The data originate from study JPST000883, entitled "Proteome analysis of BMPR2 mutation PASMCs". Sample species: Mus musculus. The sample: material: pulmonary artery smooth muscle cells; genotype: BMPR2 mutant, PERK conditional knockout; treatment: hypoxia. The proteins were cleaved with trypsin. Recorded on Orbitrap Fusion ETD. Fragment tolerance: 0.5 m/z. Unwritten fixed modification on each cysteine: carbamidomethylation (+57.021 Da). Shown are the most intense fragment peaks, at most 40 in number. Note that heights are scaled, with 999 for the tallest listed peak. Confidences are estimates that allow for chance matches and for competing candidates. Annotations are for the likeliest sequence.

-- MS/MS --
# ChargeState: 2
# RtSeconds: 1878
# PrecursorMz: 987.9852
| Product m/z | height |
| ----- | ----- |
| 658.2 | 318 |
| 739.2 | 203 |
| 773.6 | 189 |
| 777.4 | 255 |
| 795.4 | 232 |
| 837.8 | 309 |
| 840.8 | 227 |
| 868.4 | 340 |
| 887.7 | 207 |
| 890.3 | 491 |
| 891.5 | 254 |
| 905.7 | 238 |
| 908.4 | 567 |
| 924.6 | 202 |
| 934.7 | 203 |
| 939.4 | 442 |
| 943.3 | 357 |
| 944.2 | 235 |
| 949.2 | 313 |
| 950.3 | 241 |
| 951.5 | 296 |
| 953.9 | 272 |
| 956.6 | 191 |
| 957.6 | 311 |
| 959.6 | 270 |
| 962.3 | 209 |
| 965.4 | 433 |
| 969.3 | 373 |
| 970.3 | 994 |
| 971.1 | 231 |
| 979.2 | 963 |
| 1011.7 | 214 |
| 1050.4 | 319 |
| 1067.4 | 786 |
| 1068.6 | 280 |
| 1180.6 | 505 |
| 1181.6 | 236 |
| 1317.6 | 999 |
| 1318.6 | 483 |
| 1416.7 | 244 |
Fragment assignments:
ion	m/z
y_6	739.2
y_7 +E	868.4
y_8 +A	939.4
y_9 +Q	1067.4
y_10 +I	1180.6
y_11 +H	1317.6
y_12 +V	1416.7
y_13 2+ +E	773.6
y_14 2+ +K	837.8
b_6	658.2
b_7 +H	795.4
b_8 +I	908.4
b_7-H2O	777.4
precursor-H2O 2+	979.2
y_9 M+1	1068.6
y_10 M+1	1181.6
y_11 M+1	1318.6
Best candidate: EATKEVHIQAENAEFMK
ID confidence: very high, 99%
Alternatives: -
Mods: none | Chemical formula: C85H135N23O29S | Explained intensity: 51% | Cleavages seen: 9 of 16 | Protein: Heme oxygenase 1 (Hmox1, P14901) | Order taken from the database: E1-T3, N12-K17